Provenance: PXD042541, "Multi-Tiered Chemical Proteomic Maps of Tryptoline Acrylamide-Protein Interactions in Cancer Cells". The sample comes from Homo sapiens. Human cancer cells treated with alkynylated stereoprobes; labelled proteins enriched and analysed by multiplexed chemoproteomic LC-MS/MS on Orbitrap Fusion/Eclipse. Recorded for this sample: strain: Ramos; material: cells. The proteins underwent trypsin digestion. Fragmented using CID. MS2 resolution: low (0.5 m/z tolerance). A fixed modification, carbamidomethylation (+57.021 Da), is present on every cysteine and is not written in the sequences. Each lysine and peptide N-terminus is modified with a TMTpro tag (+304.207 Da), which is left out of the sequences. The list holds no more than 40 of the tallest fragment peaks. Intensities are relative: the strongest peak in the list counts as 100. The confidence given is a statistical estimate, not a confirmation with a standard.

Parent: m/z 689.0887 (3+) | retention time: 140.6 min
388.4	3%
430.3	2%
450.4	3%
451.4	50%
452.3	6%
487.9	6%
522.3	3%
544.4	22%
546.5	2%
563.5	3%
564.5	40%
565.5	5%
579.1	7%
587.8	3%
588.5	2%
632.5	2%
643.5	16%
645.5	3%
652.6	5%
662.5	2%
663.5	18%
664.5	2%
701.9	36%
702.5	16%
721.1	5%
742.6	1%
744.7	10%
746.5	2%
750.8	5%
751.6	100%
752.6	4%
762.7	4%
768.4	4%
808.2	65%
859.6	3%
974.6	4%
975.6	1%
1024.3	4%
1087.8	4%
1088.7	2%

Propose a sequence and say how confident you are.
{"DIVNIDISEVVIK": "99%"}

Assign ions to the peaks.
751.6: b11²⁺
808.2: b12²⁺
451.4: y1
564.5: y2
701.9: b10²⁺
544.4: b7²⁺
663.5: y3
643.5: b9-H2O²⁺
744.7: y4-H2O
579.1: b8-H2O²⁺
487.9: b6²⁺
452.3: y1 M+1
565.5: y2 M+1
762.7: y4
1087.8: b7
974.6: b6
859.6: b5
664.5: y3 M+1
746.5: b4
632.5: b3
1088.7: b7 M+1
975.6: b6 M+1

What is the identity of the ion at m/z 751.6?
Peak at m/z 751.6, assigned b11²⁺: the first 11 residues (DIVNIDISEVV), charge 2+.

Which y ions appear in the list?
y1, y2, y3 and y4.

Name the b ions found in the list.
b3, b4, b5, b6, b7, b10, b11 and b12.